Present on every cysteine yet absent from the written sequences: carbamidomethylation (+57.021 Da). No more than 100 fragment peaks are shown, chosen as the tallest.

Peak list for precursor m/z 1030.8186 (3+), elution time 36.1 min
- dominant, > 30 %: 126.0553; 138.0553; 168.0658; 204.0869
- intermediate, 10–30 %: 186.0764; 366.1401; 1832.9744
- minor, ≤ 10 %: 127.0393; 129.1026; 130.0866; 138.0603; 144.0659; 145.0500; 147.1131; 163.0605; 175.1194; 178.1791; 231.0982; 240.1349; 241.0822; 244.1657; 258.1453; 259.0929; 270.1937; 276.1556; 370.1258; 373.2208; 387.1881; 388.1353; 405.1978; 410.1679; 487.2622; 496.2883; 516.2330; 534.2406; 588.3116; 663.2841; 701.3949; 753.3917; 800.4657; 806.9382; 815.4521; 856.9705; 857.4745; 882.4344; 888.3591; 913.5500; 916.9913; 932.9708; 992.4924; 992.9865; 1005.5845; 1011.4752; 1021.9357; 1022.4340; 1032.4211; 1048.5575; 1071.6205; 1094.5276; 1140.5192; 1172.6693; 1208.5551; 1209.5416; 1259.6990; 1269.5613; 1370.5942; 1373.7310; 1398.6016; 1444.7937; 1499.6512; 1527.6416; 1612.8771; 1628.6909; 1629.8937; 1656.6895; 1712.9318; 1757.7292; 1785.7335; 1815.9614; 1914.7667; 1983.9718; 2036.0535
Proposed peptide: GKAN[+1460.5288]STGTLVITNPTR, high, 90%
Mods: an N-glycan of composition HexNAc4Hex4 on N4
Elemental formula: C124H212N26O64
Error: +6.7 ppm
Explained intensity: 68%
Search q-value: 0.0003
From protein: Contactin-1 (Cntn1, P12960)
Protein's organism: Mus musculus
Neutral mass: 3089.434 Da
Peak annotations: y1 175.1194, y3 373.2208, y4 487.2622, y5 588.3116, y6 701.3949, y7 800.4657, y8 913.5500, y10 1071.6205, y11 1172.6693, y12 1259.6990, y13 1373.7310, b3-NH3 240.1349, ox HexNAc fragment 138.0553, ox HexNAc fragment 144.0659, ox HexNAc-2H2O 168.0658, ox HexNAc-H2O 186.0764, ox HexNAc 204.0869, ox HexHexNAc 366.1401, Y0 2+ 815.4521, Y1 2+ 916.9913, Y0 1629.8937, Y1 1832.9744, Y2 2036.0535

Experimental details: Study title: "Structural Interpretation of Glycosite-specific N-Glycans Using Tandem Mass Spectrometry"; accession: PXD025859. Recorded for this sample: organism: Mus musculus; material: brain; treatment: sialidase. Proteolytic enzyme: trypsin. The measurements used Orbitrap Fusion Lumos as the mass spectrometer and HCD for fragmentation.